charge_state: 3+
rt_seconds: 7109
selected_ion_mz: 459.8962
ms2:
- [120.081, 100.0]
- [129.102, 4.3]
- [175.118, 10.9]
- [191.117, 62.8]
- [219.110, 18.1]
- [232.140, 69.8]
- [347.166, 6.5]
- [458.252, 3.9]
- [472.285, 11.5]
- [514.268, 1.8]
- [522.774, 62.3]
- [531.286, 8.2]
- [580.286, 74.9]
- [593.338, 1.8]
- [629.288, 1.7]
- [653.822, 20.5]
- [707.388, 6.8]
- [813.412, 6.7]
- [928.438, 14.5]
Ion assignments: 175.118 (y1), 232.140 (y2), 347.166 (y3), 531.286 (y5), 458.252 (y8²⁺), 522.774 (y9²⁺), 580.286 (y10²⁺), 653.822 (y11²⁺), 219.110 (b2), 629.288 (y6-NH3), 191.117 (a2), 120.081 (Imm-F)
Proposed peptides:
1. AFDERLDALDGR	99%
Monoisotopic mass: 1376.6684 Da
Error: -1.2 ppm
Bonds covered: 8 of 11
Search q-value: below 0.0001
Protein match: High-affinity zinc uptake system protein ZnuA (PP_0120, Q88RK9)
Protein positions: 171-182
Organism: Pseudomonas putida
Order not shown by the fragments: R5-D7, A8-L9

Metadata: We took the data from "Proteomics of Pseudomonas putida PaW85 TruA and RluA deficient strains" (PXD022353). The analysed material came from Pseudomonas putida KT2440. Sample conditions: strain: PaW85 (KT2440 isogenic); material: whole cells; genotype: truA deletion; medium: M9 glucose + casamino acids; time: mid-log phase. Digestion enzyme: trypsin. For these measurements the instrument was LTQ Orbitrap XL.